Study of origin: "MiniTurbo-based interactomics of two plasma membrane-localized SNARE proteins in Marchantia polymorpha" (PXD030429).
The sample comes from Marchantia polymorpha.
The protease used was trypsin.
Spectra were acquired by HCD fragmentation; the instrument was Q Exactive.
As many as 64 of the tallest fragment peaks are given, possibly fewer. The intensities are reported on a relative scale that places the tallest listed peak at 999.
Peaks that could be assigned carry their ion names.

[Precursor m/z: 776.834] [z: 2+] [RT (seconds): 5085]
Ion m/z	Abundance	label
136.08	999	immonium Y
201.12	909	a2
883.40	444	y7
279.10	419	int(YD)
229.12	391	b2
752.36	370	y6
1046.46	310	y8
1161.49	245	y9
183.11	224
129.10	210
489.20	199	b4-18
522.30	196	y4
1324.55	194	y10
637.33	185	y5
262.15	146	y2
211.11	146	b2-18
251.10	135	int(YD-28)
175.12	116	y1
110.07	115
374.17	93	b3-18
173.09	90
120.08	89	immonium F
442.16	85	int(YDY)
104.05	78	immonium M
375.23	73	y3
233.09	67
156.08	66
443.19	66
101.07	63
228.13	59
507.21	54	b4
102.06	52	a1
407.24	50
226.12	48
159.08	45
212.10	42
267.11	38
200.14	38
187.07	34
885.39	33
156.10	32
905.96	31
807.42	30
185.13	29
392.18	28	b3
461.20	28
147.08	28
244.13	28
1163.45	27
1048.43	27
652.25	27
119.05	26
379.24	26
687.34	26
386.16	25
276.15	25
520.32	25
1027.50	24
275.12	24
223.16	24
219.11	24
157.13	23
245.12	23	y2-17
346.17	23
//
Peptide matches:
  EVYDYMDDFLSR | firm
Modified residues: none; Calculated monoisotopic mass: 1551.6552 Da; Share of listed intensity explained: 76%; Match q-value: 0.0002; Source protein: Myb-like domain-containing protein (AXG93_3205s1110, A0A176WQ85); Order taken from the database: E1-V2